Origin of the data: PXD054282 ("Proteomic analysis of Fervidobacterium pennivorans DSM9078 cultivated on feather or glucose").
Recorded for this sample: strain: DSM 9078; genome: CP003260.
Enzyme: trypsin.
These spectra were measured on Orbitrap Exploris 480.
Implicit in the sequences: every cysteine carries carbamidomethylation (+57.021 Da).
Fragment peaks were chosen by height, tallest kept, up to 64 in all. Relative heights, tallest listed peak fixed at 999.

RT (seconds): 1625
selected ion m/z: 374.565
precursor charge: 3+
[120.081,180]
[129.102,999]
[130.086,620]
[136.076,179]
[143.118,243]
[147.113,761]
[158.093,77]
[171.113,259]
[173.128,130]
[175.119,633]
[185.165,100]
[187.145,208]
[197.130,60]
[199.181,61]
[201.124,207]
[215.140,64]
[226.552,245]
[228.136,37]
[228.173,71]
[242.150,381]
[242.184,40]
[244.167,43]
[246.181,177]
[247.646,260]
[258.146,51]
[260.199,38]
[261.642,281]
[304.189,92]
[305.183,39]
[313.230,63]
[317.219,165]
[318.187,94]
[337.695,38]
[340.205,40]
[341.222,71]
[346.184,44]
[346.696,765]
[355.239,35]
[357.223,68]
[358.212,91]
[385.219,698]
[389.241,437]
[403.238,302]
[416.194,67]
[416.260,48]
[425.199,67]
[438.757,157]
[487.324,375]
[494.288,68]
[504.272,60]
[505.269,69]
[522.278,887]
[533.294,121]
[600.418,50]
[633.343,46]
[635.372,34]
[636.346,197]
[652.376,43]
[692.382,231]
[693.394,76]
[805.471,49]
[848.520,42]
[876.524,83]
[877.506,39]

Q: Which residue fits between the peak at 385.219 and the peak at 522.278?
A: Observed difference: 137.059. Matching residue: histidine (H). Residue mass: 137.059.

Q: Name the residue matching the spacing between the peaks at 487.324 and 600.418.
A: That is a gap of 113.094, so it matches leucine or isoleucine (L/I) (residue mass 113.084).

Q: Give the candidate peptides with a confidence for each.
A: RIDHIGIAVK
Conf.: 99%

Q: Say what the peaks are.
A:
129.102 y1-H2O+
130.086 y1-NH3+
143.118 internal-IG-CO
147.113 y1+
171.113 internal-IG
242.150 internal-GIA
244.167 y5++
246.181 y2+
261.642 b4++
317.219 y3+
318.187 b5++
337.695 b6-H2O++
346.696 b6++
357.223 a3+
385.219 b3+
403.238 b7++
438.757 b8++
487.324 y5+
494.288 a4+
504.272 b4-H2O+
522.278 b4+
600.418 y6+
635.372 b5+
692.382 b6+
805.471 b7+